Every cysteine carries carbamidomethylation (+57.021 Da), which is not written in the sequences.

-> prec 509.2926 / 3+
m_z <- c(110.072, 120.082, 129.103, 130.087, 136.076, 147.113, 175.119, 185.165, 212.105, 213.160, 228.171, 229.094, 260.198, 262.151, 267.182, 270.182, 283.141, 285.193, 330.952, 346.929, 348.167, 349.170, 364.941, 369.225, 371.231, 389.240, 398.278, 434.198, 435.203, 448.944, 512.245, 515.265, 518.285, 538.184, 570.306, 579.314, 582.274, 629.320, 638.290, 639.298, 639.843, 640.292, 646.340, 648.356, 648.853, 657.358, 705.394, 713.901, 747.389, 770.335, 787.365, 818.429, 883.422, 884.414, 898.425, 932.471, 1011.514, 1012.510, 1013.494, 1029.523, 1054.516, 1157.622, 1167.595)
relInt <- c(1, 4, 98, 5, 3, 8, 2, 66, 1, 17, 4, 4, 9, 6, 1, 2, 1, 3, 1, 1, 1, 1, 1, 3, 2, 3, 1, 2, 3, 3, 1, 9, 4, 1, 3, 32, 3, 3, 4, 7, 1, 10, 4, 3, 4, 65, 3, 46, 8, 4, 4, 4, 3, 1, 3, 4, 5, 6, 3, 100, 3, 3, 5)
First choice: VLGVKPNATQEELK
ID confidence: 0.99
Next best: n/a
PTMs: none
Bonds covered: 13 of 13
Precursor neutral mass: 1524.856 Da
Residues the ladder does not order: none
Peak identities: 147.113 (y1), 260.198 (y2), 389.240 (y3), 518.285 (y4), 646.340 (y5), 747.389 (y6), 818.429 (y7), 932.471 (y8), 1029.523 (y9), 515.265 (y9(2+)), 1157.622 (y10), 579.314 (y10(2+)), 657.358 (y12(2+)), 713.901 (y13(2+)), 213.160 (b2), 270.182 (b3), 129.103 (y1-18), 130.087 (y1-17), 371.231 (y3-18), 629.320 (y5-17), 1011.514 (y9-18), 570.306 (y10-18(2+)), 648.356 (y12-18(2+)), 705.394 (y13-17(2+)), 185.165 (a2), 212.105 (int. PN), 228.171 (int. VK), 283.141 (int. PNA), 285.193 (int. GVK), 398.278 (int. LGVK), 512.245 (int. PNATQ), 648.853 (y12-18(2+) M+1), 1012.510 (y9-18 M+1)

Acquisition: Taxon: Homo sapiens. Frag. method: HCD.